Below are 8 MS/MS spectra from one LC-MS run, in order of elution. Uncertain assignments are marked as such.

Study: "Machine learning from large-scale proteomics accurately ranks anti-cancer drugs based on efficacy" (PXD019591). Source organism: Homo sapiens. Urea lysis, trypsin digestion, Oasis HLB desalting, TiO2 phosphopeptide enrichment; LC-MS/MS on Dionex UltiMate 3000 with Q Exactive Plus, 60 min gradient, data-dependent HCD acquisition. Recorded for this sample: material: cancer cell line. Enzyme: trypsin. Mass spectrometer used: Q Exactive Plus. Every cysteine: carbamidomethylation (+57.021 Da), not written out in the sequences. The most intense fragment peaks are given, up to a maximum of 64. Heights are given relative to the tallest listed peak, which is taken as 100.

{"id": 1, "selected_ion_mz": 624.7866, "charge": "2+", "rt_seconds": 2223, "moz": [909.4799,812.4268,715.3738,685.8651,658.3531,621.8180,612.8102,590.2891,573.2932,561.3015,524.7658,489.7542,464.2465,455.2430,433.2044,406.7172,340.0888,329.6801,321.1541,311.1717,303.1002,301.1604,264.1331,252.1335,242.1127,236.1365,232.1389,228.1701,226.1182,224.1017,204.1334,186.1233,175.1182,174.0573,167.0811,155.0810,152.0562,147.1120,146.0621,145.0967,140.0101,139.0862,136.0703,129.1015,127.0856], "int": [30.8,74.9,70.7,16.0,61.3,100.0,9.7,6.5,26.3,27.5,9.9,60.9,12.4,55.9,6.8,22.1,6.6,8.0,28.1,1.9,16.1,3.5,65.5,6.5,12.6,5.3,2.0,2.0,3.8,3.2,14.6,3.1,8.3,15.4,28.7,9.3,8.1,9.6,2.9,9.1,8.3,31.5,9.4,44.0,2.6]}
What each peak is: 147.11: y1 +K, 204.13: y2 +G, 464.25: y4 +PY, 561.30: y5 +P, 658.35: y6 +P, 329.68: y6 2+, 715.37: y7 +G, 812.43: y8 +P, 406.72: y8 2+, 909.48: y9 +P, 455.24: y9 2+, 340.09: b3 +TAS(ph), 129.10: y1-H2O, 186.12: y2-H2O, 489.75: y10-H3PO4 2+, 155.08: b2-H2O, 242.11: b3-H3PO4, 590.29: b7-H3PO4, 145.10: a2, 252.13: internal PPG
Candidate: TAS(ph)PPGPPPYGK
Posterior probability: 95%
Lower-ranked matches: T(ph)ASPPGPPPYGK (5%)
Same sequence; the site is what is uncertain.
Formula: C54H82N13O19P
Calculated monoisotopic mass: 1247.5588 Da
Precursor mass error: -0.1 ppm
Explained intensity: 57%

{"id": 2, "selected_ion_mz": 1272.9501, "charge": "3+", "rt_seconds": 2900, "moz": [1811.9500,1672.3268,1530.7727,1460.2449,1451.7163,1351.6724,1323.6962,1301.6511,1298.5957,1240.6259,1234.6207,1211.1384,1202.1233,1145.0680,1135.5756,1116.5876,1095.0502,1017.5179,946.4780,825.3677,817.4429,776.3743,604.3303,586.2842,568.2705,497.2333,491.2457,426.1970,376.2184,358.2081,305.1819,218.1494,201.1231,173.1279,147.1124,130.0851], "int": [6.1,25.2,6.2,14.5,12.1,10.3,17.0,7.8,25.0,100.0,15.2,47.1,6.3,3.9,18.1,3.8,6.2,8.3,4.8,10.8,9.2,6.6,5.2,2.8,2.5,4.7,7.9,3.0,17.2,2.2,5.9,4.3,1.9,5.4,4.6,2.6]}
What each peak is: 147.11: y1 +K, 218.15: y2 +A, 305.18: y3 +S, 376.22: y4 +A, 491.25: y5 +D, 604.33: y6 +L, 817.44: y9 +GGV, 946.48: y10 +E, 1017.52: y11 +A, 1116.59: y12 +V, 1530.77: y16, 1811.95: y19 +PAI, 1211.14: y25 2+, 201.12: b2 +SL, 586.28: b7, 825.37: b16 2+, 130.09: y1-NH3, 358.21: y4-H2O, 1202.12: y25-H2O 2+, 1323.70: y27-H3PO4 2+, 1460.24: y30-H3PO4 2+, 426.20: b5-H2O, 497.23: b6-H2O, 568.27: b7-H2O, 1298.60: b14-H3PO4, 776.37: b16-H3PO4 2+, 1095.05: b23-H3PO4 2+, 1351.67: b28-H3PO4 2+, 1451.72: b30-H3PO4 2+, 1672.33: b35-H3PO4 2+, 173.13: a2
Candidate: SLDGAAAVDSADRS(ph)PRPTSAPAITQGQVAEGGVLDASAK
Posterior probability: 95%
Lower-ranked matches: nothing close
Formula: C155H259N48O62P
Calculated monoisotopic mass: 3815.8327 Da
Precursor mass error: -1.1 ppm
Explained intensity: 67%

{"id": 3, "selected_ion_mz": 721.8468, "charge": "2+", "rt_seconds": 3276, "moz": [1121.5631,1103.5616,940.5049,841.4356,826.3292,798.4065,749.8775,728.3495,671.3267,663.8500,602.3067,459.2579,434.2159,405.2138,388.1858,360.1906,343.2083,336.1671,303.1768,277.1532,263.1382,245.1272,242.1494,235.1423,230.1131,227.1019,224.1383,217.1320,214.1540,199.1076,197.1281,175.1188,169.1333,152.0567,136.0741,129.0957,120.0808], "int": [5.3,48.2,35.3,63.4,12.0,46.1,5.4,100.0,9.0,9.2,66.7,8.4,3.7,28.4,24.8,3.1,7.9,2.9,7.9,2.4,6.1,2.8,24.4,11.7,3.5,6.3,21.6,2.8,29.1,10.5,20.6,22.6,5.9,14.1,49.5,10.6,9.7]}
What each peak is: 175.12: y1 +R, 303.18: y2 +Q, 434.22: y3 +M, 602.31: y5 +PA, 826.33: y7 +GS(ph), 242.15: b2 +QL, 405.21: b3 +Y, 671.33: y6-H3PO4, 336.17: y6-H3PO4 2+, 728.35: y7-H3PO4, 841.44: y8-H3PO4, 940.50: y9-H3PO4, 1103.56: y10-H3PO4, 224.14: b2-H2O, 388.19: b3-NH3, 214.15: a2, 235.14: internal YV-CO, 263.14: internal YV, 277.15: internal LY, 136.07: immonium Y
Candidate: QLYVLGS(ph)PAMQR
Posterior probability: 99%
Lower-ranked matches: nothing close
Formula: C60H100N17O20PS
Calculated monoisotopic mass: 1441.6789 Da
Precursor mass error: +0.1 ppm
Explained intensity: 77%

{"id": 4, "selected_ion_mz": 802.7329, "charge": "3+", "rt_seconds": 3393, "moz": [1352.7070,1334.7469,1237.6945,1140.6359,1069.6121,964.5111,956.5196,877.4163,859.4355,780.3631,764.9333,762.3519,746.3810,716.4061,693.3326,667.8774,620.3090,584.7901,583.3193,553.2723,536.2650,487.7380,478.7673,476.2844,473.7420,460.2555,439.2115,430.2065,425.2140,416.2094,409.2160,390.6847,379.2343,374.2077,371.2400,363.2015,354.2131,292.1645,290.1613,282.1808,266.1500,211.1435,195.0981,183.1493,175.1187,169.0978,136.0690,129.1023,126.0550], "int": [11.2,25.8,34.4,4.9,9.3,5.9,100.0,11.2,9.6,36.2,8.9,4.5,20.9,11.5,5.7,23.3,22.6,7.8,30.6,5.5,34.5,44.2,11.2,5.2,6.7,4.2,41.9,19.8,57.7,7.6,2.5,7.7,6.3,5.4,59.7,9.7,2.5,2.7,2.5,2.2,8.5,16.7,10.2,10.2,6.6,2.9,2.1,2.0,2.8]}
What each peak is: 175.12: y1 +R, 371.24: y3 +PV, 583.32: y5 +PD, 292.16: y5 2+, 746.38: y6 +Y, 956.52: y8 +PL, 478.77: y8 2+, 1069.61: y9 +L, 1140.64: y10 +A, 1237.69: y11 +P, 1334.75: y12 +P, 667.88: y12 2+, 716.41: y13 2+ +P, 764.93: y14 2+ +P, 409.22: b4, 553.27: b6 +SG, 354.21: y3-NH3, 290.16: b3-H2O, 693.33: b8-H2O, 780.36: b9-H3PO4, 390.68: b9-H3PO4 2+, 877.42: b10-H3PO4, 439.21: b10-H3PO4 2+, 487.74: b11-H3PO4 2+, 536.27: b12-H3PO4 2+, 584.79: b13-H3PO4 2+, 620.31: b14-H3PO4 2+, 1352.71: b15-H3PO4, 169.10: internal PA, 183.15: internal LP-CO, 211.14: internal LP, 266.15: internal PPA, 282.18: internal PAL, 363.20: internal PPPA, 374.21: internal PLY, 379.23: internal PPAL, 460.26: internal PPPPA, 476.28: internal PPPAL
Candidate: HGLTSGSAS(ph)PPPPALPLYPDPVR
Posterior probability: 70%
Lower-ranked matches: HGLTSGS(ph)ASPPPPALPLYPDPVR (25%)
Same sequence; the site is what is uncertain.

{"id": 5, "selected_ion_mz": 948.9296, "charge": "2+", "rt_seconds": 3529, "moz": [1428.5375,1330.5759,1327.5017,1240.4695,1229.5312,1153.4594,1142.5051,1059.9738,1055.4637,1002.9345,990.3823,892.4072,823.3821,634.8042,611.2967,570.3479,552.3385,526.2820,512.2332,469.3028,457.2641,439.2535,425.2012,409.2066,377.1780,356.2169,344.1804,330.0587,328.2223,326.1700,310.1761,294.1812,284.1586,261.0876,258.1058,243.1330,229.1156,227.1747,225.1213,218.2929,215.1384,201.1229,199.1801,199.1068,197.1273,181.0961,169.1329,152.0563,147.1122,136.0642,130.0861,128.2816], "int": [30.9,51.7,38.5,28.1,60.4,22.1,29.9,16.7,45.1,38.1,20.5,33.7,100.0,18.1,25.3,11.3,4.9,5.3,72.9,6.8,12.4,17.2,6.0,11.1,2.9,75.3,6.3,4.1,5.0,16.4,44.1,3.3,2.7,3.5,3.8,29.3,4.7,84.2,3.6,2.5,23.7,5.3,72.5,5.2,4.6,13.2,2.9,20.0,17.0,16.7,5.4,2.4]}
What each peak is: 147.11: y1 +K, 310.18: y2 +Y, 425.20: y3 +D, 512.23: y4 +S, 611.30: y5 +V, 823.38: y7 +PD, 990.38: y8 +S(ph), 1240.47: y10 +SY, 1327.50: y11 +S, 1428.54: y12 +T, 227.17: b2 +LL, 356.22: b3 +E, 469.30: b4 +L, 570.35: b5 +T, 130.09: y1-NH3, 892.41: y8-H3PO4, 1055.46: y9-H3PO4, 1142.51: y10-H3PO4, 1229.53: y11-H3PO4, 1330.58: y12-H3PO4, 552.34: b5-H2O, 199.18: a2, 328.22: a3, 197.13: internal LT-H2O, 215.14: internal LT, 225.12: internal LE-H2O, 243.13: internal LE, 326.17: internal ELT-H2O, 344.18: internal ELT, 457.26: internal LELT
Candidate: LLELTSSYS(ph)PDVSDYK
Posterior probability: 99%
Lower-ranked matches: nothing close
Formula: C81H126N17O33P
Calculated monoisotopic mass: 1895.8442 Da
Precursor mass error: +0.3 ppm
Explained intensity: 81%

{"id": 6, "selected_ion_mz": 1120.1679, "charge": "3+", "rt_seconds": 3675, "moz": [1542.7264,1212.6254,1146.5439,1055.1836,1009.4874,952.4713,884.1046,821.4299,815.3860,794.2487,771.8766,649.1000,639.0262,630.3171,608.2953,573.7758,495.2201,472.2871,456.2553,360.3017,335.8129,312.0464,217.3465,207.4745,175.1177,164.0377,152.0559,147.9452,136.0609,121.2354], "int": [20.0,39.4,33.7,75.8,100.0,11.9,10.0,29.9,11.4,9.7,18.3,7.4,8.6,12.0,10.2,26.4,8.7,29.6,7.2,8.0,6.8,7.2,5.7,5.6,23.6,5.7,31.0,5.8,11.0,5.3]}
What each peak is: 175.12: y1 +R, 472.29: y4 +PTV, 821.43: y6 +WY, 952.47: y7 +M, 1009.49: y8 +G, 1146.54: y9 +H, 573.78: y9 2+, 630.32: y10 2+ +L, 771.88: y13 2+ +PAD
Candidate: S(ph)GSTESLNPRPQTTIS(ph)PADLHGMWYPTVR
Posterior probability: 10%
Lower-ranked matches: SGS(ph)TESLNPRPQTTIS(ph)PADLHGMWYPTVR (10%); SGSTES(ph)LNPRPQTTIS(ph)PADLHGMWYPTVR (10%); SGS(ph)TES(ph)LNPRPQTTISPADLHGMWYPTVR (5%)
Same sequence; the site is what is uncertain.

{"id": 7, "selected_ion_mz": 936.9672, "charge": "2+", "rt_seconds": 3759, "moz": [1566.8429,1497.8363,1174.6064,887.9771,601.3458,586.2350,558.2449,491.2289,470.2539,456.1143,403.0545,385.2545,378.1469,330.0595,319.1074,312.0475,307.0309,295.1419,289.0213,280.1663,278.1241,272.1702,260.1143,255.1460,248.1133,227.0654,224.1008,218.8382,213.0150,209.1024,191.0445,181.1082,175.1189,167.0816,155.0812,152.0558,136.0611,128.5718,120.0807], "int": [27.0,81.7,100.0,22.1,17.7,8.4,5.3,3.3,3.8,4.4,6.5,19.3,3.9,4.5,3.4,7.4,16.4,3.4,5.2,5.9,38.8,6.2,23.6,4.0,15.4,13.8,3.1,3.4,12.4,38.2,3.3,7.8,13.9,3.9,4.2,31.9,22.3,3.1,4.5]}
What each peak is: 175.12: y1 +R, 272.17: y2 +P, 385.25: y3 +I, 1174.61: y10, 1497.84: y13 +PIL, 209.10: b2 +HA, 586.24: b5 +S(ph)PI, 255.15: y2-NH3, 1566.84: y14-H3PO4, 278.12: b3-H3PO4, 601.35: b6-H3PO4, 181.11: a2, 558.24: a5, 887.98: prec-H3PO4 2+, 120.08: immonium F
Candidate: HAS(ph)PILPITEFSDIPR
Posterior probability: 90%
Lower-ranked matches: nothing close
Formula: C82H130N21O27P
Calculated monoisotopic mass: 1871.9183 Da
Precursor mass error: +0.8 ppm
Explained intensity: 65%

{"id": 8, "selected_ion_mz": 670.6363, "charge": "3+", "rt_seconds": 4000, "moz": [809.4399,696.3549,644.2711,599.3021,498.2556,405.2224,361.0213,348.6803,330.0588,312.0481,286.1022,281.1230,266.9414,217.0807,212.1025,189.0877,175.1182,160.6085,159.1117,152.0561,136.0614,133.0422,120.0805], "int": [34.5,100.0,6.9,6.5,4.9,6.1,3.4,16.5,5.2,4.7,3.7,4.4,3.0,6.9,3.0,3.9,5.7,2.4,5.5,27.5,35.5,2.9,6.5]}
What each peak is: 175.12: y1 +R, 498.26: y3 +HW, 599.30: y4 +T, 696.35: y5 +P, 348.68: y5 2+, 809.44: y6 +L, 405.22: y6 2+, 217.08: b2 +TD, 286.10: b3-H3PO4, 644.27: b6-H3PO4, 189.09: a2, 212.10: internal PN, 120.08: immonium F, 133.04: immonium C(cam)
Candidate: TDS(ph)PNFLCSVLPTHWR
Posterior probability: 90%
Lower-ranked matches: TDSPNFLCS(ph)VLPTHWR (5%)
Same sequence; the site is what is uncertain.
Formula: C86H129N24O28PS
Calculated monoisotopic mass: 2008.8866 Da
Precursor mass error: +0.2 ppm
Explained intensity: 69%